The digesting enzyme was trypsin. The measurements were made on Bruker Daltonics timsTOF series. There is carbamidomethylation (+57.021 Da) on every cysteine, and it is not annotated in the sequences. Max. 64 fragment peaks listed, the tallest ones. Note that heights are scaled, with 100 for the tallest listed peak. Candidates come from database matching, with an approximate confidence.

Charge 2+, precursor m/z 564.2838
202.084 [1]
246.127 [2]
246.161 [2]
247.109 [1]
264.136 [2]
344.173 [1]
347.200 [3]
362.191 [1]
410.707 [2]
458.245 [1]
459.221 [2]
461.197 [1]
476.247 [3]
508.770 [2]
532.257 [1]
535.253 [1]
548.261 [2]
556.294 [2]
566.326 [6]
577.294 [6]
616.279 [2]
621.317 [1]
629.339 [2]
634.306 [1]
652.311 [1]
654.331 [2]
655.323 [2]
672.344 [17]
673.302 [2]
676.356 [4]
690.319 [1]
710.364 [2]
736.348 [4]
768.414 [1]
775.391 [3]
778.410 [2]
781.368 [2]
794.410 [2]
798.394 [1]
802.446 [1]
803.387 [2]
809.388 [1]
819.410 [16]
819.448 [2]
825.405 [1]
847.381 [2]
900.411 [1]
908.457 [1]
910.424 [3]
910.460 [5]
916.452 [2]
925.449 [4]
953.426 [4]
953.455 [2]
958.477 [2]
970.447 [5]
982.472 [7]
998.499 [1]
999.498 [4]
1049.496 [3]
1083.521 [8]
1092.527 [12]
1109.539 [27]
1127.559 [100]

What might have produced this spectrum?
QYFGRETAR
Conf.: very high
Also possible: nothing close

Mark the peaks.
1127.559 [p], 672.344 [y6-NH3], 819.410 [y7-NH3], 982.472 [y8-NH3], 925.449 [a8], 999.498 [y8], 347.200 [y3], 476.247 [y4], 246.161 [y2], 264.136 [a2], 953.455 [b8], 781.368 [b6], 459.221 [y4-NH3], 634.306 [b5-H2O], 652.311 [b5]

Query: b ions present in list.
b5, b6 and b8.

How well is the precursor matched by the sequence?
Against the calculated m/z of 564.2833, the error is +1.0 ppm.